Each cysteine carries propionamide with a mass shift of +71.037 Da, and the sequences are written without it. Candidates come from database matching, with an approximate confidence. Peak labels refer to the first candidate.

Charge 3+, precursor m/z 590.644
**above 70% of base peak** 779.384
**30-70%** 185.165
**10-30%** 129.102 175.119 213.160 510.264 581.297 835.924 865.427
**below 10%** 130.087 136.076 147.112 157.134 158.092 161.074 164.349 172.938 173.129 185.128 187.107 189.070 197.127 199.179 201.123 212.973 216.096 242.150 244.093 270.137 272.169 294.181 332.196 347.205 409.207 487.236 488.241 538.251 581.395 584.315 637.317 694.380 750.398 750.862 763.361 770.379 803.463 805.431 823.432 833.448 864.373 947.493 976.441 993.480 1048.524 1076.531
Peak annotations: no ion series assigned
Peptide candidates: unidentified
Neutral mass: 1768.910 Da

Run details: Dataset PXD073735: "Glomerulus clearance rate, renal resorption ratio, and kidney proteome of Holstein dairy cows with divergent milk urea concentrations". Material from Bos taurus was analysed. The sample: strain: German Holstein; material: kidney cortex and medulla; medium: total mixed ration, 15% crude protein. The protease here was trypsin. Which instrument? Q Exactive HF.